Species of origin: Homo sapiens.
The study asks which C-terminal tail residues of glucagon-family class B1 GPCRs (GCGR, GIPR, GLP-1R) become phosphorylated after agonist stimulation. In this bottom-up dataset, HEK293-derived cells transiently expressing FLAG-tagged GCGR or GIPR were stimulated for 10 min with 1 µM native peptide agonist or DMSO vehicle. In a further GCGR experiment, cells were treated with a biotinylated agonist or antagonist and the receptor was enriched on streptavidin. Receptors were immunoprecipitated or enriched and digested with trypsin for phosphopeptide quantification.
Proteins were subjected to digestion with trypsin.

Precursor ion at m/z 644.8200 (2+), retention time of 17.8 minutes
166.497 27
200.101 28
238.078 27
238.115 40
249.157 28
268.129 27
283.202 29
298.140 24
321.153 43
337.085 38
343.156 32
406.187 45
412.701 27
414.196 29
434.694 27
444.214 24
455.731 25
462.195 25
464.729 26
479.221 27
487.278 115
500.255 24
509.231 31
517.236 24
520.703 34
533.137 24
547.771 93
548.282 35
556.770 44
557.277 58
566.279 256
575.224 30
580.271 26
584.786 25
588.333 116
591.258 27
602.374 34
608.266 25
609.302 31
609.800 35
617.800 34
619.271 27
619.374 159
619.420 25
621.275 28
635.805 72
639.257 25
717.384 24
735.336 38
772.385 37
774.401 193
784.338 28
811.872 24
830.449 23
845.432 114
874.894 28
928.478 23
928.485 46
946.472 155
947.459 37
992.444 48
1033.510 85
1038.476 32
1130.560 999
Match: ASPSTAGETPSGVK [0.99]
PTMs: none
Elemental formula: C53H89N15O22
Calculated monoisotopic mass: 1287.6307 Da
Mass error: -4.0 ppm
Explained intensity: 56%
Backbone bonds with an ion: 9 of 13
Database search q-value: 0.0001
From protein: Translation initiation factor eIF2B subunit delta (EIF2B4, Q9UI10)
Location: 129-142
Peak assignments: 487.278 (y5) | 588.333 (y6) | 717.384 (y7) | 774.401 (y8) | 845.432 (y9) | 946.472 (y10) | 1033.510 (y11) | 1130.560 (y12) | 609.302 (y13^2+) | 343.156 (b4) | 444.214 (b5) | 928.478 (y10-H2O) | 464.729 (y10-H2O^2+) | 556.770 (y12-H2O^2+) | 557.277 (y12-NH3^2+) | 238.115 (b3-H2O) | 784.338 (b9-H2O) | 635.805 (precursor-H2O^2+) | 414.196 (internal-PSTAG) | 609.800 (y13^2+ isotope)